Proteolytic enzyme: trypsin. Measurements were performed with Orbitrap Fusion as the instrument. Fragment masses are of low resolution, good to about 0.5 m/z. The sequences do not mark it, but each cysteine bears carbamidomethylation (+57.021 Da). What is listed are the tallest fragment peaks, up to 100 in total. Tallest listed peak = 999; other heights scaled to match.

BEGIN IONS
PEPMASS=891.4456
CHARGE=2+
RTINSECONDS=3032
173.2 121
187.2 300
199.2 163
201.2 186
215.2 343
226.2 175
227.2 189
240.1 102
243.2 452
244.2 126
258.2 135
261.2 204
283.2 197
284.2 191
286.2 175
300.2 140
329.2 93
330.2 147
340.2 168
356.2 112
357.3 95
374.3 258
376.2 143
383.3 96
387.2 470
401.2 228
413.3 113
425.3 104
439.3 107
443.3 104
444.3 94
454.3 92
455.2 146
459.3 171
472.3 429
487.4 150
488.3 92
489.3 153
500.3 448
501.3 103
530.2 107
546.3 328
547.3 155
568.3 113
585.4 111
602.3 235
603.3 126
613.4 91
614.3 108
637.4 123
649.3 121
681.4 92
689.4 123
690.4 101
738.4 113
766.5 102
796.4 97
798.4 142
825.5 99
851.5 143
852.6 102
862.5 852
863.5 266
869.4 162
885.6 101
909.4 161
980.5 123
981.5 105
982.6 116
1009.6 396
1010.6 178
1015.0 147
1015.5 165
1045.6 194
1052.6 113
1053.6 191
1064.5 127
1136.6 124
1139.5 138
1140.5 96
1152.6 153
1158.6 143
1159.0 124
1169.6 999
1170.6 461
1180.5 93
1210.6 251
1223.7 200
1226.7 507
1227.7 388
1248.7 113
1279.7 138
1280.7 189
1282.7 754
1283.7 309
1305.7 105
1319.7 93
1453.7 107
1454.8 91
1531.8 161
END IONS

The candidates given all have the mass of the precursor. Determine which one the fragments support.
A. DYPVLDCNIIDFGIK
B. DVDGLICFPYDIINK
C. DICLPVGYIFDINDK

Answer: B
Match counts for b and y ions: 2 for A, 15 for B and 3 for C.

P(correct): 99%
Peak identities:
187.2,a2
215.2,b2
243.2,y2-H2O
261.2,y2
330.2,b3
356.2,y3-H2O
374.3,y3
387.2,b4
472.3,a5
487.4,y4
500.3,b5
501.3,b5 13C
602.3,y5
613.4,b6
862.5,y7
863.5,y7 13C
1009.6,y8
1010.6,y8 13C
1152.6,y9-NH3 or a10
1169.6,y9
1170.6,y9 13C
1180.5,b10
1282.7,y10
1283.7,y10 13C